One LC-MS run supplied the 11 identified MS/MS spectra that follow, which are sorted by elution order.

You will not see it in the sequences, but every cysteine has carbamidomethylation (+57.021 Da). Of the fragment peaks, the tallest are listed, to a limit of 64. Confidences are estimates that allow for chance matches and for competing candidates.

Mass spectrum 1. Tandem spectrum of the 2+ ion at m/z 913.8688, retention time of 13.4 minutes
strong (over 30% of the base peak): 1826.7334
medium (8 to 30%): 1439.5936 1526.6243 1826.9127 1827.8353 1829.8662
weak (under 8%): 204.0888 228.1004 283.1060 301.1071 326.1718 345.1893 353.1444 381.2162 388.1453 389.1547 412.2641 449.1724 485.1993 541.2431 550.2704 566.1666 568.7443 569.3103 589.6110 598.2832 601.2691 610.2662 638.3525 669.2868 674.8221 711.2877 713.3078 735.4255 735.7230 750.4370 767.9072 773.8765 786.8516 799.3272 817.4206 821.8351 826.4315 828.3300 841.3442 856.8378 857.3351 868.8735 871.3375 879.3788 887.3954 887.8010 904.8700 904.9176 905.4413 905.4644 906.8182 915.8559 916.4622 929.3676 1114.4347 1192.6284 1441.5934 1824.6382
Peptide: GGADSPLDDAEEECYAK, 99%
Calculated monoisotopic mass: 1825.7312 Da | Mass error: -4.5 ppm | Bonds covered: 10 of 16 | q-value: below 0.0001 | Protein match: Cell divisionFtsK/SpoIIIE (Amuc_2076, B2UPB4) | Residues: 747-763 | Organism: Akkermansia muciniphila
Assigned peaks: 283.11 = b(4)-H2O, 381.22 = y(3), 388.15 = b(5), 485.20 = b(6), 541.24 = y(4), 598.28 = b(7), 711.29 = y(12)-H2O 2+, 713.31 = b(8), 799.33 = y(6), 828.33 = b(9), 856.84 = y(15) 2+, 857.34 = y(15) 2+ isotope, 904.87 = p-H2O 2+, 1114.43 = y(9), 1439.59 = y(12), 1526.62 = y(13), 1826.73 = p

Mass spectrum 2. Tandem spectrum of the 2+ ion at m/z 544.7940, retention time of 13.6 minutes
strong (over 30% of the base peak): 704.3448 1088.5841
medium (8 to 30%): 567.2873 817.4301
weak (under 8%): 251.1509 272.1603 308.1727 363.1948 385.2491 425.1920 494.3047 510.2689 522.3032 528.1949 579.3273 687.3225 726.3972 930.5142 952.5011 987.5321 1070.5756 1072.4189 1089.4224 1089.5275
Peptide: TGILHGFTSR, 99%
Calculated monoisotopic mass: 1087.5774 Da | Mass error: -3.7 ppm | Bonds covered: 7 of 9 | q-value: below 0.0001 | Protein match: DNA topoisomerase (Amuc_0898, B2UQJ6) | Residues: 684-693 | Organism: Akkermansia muciniphila
Assigned peaks: 251.15 = int(LH), 272.16 = b(3), 308.17 = int(LHG), 363.19 = y(3), 385.25 = b(4), 494.30 = a(5), 510.27 = y(4), 522.30 = b(5), 567.29 = y(5), 579.33 = b(6), 687.32 = y(6)-NH3, 704.34 = y(6), 726.40 = b(7), 817.43 = y(7), 930.51 = y(8), 987.53 = y(9), 1088.58 = p

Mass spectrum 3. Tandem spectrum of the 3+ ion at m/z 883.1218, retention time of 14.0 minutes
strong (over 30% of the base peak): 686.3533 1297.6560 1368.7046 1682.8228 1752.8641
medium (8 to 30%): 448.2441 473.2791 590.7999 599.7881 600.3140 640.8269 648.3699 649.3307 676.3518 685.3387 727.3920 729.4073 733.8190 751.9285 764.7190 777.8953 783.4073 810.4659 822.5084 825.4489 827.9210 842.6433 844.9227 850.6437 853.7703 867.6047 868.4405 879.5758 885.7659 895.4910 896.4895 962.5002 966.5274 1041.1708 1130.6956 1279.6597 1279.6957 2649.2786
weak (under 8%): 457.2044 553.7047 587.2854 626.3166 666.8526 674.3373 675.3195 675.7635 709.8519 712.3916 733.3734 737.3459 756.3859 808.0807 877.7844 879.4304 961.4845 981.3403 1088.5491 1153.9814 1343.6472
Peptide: AADEKAPVSETVVAPSEAPAPSAPVEK, 90%
Calculated monoisotopic mass: 2646.3388 Da | Mass error: +1.8 ppm | Bonds covered: 8 of 26 | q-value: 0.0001 | Protein match: Uncharacterized protein (Amuc_1129, B2UR70) | Residues: 79-105 | Organism: Akkermansia muciniphila
Assigned peaks: 448.24 = y(9) 2+, 590.80 = b(12)-H2O 2+, 640.83 = b(13)-NH3 2+, 649.33 = b(13) 2+, 666.85 = y(14)-H2O 2+, 676.35 = b(14)-NH3 2+, 727.39 = y(7), 733.37 = b(15) 2+, 825.45 = y(17) 2+, 895.49 = y(9), 966.53 = y(10), 1088.55 = b(23) 2+, 1279.66 = y(13), 1297.66 = b(13), 1368.70 = b(14), 1752.86 = b(18)

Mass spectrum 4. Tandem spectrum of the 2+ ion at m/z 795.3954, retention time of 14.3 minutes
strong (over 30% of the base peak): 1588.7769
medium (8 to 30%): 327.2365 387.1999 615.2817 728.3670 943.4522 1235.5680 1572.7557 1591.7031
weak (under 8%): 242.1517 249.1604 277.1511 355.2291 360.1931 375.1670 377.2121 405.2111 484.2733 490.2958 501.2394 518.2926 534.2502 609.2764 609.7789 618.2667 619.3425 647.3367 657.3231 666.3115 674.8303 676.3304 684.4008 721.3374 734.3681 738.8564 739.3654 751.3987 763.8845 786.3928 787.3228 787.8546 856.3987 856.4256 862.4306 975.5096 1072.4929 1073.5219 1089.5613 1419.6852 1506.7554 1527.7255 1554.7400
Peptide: IGAIYESQLNNPDR, 99%
Calculated monoisotopic mass: 1588.7845 Da | Mass error: -5.2 ppm | Bonds covered: 11 of 13 | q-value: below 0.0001 | Protein match: Tetratricopeptide repeat protein (Amuc_1744, B2UMK6) | Residues: 158-171 | Organism: Akkermansia muciniphila
Assigned peaks: 242.15 = b(3), 327.24 = a(4), 355.23 = b(4), 387.20 = y(3), 405.21 = int(GAIY), 501.24 = y(4), 518.29 = b(5), 609.28 = y(10)-H2O 2+, 609.78 = y(10)-NH3 2+, 615.28 = y(5), 619.34 = a(6), 647.34 = b(6), 666.31 = y(11)-NH3 2+, 674.83 = y(11) 2+, 728.37 = y(6), 734.37 = b(7), 738.86 = y(13) 2+, 786.39 = p-H2O 2+, 856.43 = y(7), 862.43 = b(8), 943.45 = y(8), 975.51 = b(9), 1072.49 = y(9), 1089.56 = b(10), 1235.57 = y(10), 1419.69 = y(12)

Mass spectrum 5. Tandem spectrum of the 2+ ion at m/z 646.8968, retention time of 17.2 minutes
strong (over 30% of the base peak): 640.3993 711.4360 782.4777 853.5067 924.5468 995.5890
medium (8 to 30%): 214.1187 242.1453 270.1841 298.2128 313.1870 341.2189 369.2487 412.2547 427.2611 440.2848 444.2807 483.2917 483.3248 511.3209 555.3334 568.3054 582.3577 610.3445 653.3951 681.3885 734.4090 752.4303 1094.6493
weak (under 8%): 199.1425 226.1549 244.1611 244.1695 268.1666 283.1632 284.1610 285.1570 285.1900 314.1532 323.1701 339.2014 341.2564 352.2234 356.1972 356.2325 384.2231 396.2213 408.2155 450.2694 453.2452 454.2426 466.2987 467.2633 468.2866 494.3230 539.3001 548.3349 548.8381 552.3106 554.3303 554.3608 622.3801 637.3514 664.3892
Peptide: VVVAAAAAPVSLPK, 99%
Calculated monoisotopic mass: 1291.7864 Da | Mass error: -5.7 ppm | Bonds covered: 8 of 13 | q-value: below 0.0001 | Protein match: PA14 domain-containing protein (Amuc_1246, B2URI6) | Residues: 92-105 | Organism: Akkermansia muciniphila
Assigned peaks: 199.14 = b(2), 214.12 = int(AAA), 226.15 = y(2)-H2O, 268.17 = int(APV), 284.16 = int(PVS), 285.16 = int(AAAA), 298.21 = b(3), 313.19 = int(VAAA), 339.20 = int(AAPV), 341.22 = int(VVAA), 369.25 = b(4), 427.26 = y(9) 2+, 440.28 = b(5), 444.28 = y(4), 483.32 = a(6), 511.32 = b(6), 554.36 = a(7), 582.36 = b(7), 622.38 = y(6)-H2O, 640.40 = y(6), 653.40 = b(8), 711.44 = y(7), 782.48 = y(8), 853.51 = y(9), 924.55 = y(10), 995.59 = y(11), 1094.65 = y(12)

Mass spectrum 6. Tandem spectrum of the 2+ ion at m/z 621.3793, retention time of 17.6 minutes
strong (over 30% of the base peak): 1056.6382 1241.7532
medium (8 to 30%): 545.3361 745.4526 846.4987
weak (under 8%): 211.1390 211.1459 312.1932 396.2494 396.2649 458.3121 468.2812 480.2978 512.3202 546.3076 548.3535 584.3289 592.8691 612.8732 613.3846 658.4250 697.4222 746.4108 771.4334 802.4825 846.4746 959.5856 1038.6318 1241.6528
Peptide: GKPLTSLSGILR, 99%
Calculated monoisotopic mass: 1240.7503 Da | Mass error: -5.0 ppm | Bonds covered: 8 of 11 | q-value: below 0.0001 | Protein match: Thiol:disulfide interchange protein-like protein (Amuc_0343, B2UMX6) | Residues: 276-287 | Organism: Akkermansia muciniphila
Assigned peaks: 312.19 = int(PLT), 396.26 = b(4), 458.31 = y(4), 480.30 = y(9) 2+, 545.34 = y(5), 584.33 = b(6), 592.87 = y(11) 2+, 612.87 = p-NH3 2+, 658.43 = y(6), 697.42 = b(7), 745.45 = y(7), 846.50 = y(8), 959.59 = y(9), 1038.63 = y(10)-H2O, 1056.64 = y(10), 1241.75 = p

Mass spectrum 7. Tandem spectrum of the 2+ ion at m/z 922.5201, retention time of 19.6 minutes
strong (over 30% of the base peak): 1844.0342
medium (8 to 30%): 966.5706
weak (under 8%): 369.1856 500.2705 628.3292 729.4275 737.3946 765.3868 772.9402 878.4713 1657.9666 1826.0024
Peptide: ADISLQHLPAPVTAAIAR, 90%
Calculated monoisotopic mass: 1843.0316 Da | Mass error: -3.2 ppm | Bonds covered: 7 of 17 | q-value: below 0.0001 | Protein match: Putative beta-lactamase-inhibitor-like PepSY-like domain-containing protein (Amuc_0895, B2UQJ3) | Residues: 83-100 | Organism: Akkermansia muciniphila
Assigned peaks: 500.27 = b(5), 628.33 = b(6), 729.43 = y(14) 2+, 737.39 = a(7), 765.39 = b(7), 772.94 = y(15) 2+, 878.47 = b(8), 966.57 = y(10), 1657.97 = y(16), 1844.03 = p

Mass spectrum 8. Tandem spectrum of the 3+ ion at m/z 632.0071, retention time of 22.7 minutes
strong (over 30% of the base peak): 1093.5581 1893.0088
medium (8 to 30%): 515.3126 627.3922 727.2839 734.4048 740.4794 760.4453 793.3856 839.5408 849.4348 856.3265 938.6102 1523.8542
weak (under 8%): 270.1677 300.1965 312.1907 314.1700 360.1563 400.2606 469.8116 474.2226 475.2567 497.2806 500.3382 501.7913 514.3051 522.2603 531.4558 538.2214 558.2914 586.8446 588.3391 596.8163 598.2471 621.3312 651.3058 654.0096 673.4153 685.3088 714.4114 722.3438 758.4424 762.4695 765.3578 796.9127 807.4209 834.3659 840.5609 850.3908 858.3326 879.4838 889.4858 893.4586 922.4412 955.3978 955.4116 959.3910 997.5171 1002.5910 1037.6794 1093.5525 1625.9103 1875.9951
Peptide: HAEEALAAVLESIKEGVK, 90%
Calculated monoisotopic mass: 1893.0207 Da | Mass error: -11.2 ppm | Bonds covered: 9 of 17 | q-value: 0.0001 | Protein match: Histone family protein DNA-binding protein (Amuc_1896, B2UNJ4) | Residues: 22-39 | Organism: Akkermansia muciniphila
Assigned peaks: 501.79 = y(9) 2+, 538.22 = b(5), 586.84 = y(11) 2+, 651.31 = b(6), 673.42 = y(6), 714.41 = y(14) 2+, 722.34 = b(7), 760.45 = y(7), 793.39 = b(8), 889.49 = y(8), 1002.59 = y(9)
Apparently also in the isolation window: HMTPMEEVVVLLNKPR (3+), giving 400.26 = y(3), 514.31 = y(4), 598.25 = b(5), 627.39 = y(5), 727.28 = b(6), 839.54 = y(7), 856.33 = b(7), 938.61 = y(8), 955.40 = b(8), 1037.68 = y(9), 1523.85 = y(13)

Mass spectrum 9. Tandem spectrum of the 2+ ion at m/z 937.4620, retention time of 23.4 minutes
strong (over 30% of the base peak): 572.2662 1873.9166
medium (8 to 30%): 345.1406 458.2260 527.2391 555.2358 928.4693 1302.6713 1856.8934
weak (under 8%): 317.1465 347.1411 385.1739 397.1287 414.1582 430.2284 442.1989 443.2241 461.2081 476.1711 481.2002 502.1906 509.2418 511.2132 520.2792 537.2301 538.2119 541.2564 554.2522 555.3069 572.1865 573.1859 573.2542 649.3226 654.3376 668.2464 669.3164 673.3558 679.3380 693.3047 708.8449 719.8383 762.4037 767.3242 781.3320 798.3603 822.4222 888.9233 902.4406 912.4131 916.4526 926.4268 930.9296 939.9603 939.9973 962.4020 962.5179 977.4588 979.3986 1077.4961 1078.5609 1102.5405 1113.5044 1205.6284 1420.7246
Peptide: TENLNPENTVLEEIMK, 99%
Calculated monoisotopic mass: 1872.9139 Da | Mass error: -2.4 ppm | Bonds covered: 10 of 15 | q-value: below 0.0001 | Protein match: ABC transporter related (Amuc_0996, B2UQT9) | Residues: 389-404 | Organism: Akkermansia muciniphila
Assigned peaks: 317.15 = a(3), 345.14 = b(3), 430.23 = a(4), 458.23 = b(4), 520.28 = y(4), 554.25 = b(5)-H2O, 555.24 = b(5)-NH3, 572.27 = b(5), 649.32 = y(5), 669.32 = b(6), 708.84 = y(12) 2+, 762.40 = y(6), 781.33 = b(7)-NH3, 798.36 = b(7), 822.42 = y(14) 2+, 912.41 = b(8), 928.47 = p-H2O 2+, 962.52 = y(8), 1205.63 = y(10), 1302.67 = y(11), 1873.92 = p

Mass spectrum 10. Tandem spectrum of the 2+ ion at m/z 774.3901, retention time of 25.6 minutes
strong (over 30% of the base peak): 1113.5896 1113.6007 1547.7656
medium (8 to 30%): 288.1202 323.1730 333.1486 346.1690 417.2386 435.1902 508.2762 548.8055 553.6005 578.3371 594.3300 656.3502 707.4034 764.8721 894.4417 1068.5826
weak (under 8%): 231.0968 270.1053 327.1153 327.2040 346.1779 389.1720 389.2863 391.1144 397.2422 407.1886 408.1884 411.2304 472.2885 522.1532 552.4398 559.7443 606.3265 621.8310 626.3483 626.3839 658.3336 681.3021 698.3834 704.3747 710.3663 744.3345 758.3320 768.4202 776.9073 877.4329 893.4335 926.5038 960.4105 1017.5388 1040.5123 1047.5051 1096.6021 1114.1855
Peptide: ETGFPFTIFPYTK, 99%
Calculated monoisotopic mass: 1546.7708 Da | Mass error: -3.3 ppm | Bonds covered: 7 of 12 | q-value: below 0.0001 | Protein match: Polysaccharide deacetylase (Amuc_1616, B2ULZ2) | Residues: 210-222 | Organism: Akkermansia muciniphila
Assigned peaks: 231.10 = b(2), 270.11 = b(3)-H2O, 288.12 = b(3), 346.18 = int(PFT), 411.23 = y(3), 435.19 = b(4), 508.28 = y(4), 606.33 = int(PFTIF), 621.83 = y(10)-H2O 2+, 768.42 = y(6), 893.43 = b(8), 1040.51 = b(9), 1113.60 = y(9)

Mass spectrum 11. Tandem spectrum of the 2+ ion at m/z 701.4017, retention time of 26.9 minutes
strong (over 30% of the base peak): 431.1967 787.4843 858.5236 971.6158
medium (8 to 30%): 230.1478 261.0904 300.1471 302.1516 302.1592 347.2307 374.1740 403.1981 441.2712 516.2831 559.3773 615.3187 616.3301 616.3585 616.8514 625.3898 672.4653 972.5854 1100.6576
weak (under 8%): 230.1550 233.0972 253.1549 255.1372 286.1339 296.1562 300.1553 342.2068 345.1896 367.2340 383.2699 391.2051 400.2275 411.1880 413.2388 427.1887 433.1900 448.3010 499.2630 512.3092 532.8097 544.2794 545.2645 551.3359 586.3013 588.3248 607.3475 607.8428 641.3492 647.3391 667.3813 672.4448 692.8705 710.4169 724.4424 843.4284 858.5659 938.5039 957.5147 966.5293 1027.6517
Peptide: GIMELADILVVTK, 99%
Calculated monoisotopic mass: 1400.7949 Da | Mass error: -4.3 ppm | Bonds covered: 8 of 12 | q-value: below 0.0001 | Protein match: LAO/AO transport system ATPase (Amuc_2020, B2UP59) | Residues: 196-208 | Organism: Akkermansia muciniphila
Assigned peaks: 230.15 = y(2)-H2O, 233.10 = int(ME-CO), 261.09 = int(ME), 300.16 = int(LAD), 302.15 = b(3), 347.23 = y(3), 374.17 = int(IME), 403.20 = a(4), 413.24 = int(LADI), 431.20 = b(4), 441.27 = int(DILV), 516.28 = a(5), 544.28 = b(5), 559.38 = y(5), 607.35 = y(11)-H2O 2+, 607.84 = y(11)-NH3 2+, 615.32 = b(6), 616.36 = y(11) 2+, 672.47 = y(6), 787.48 = y(7), 843.43 = b(8), 858.52 = y(8), 938.50 = b(9)-H2O, 971.62 = y(9), 1100.66 = y(10)

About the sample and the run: Taxonomy: Akkermansia muciniphila ATCC BAA-835. Sample details: strain: ATCC BAA-835; treatment: monoculture; medium: BHI base medium; material: cell pellet; time: 24 h. enzyme=trypsin. The instrument in this experiment was timsTOF Pro.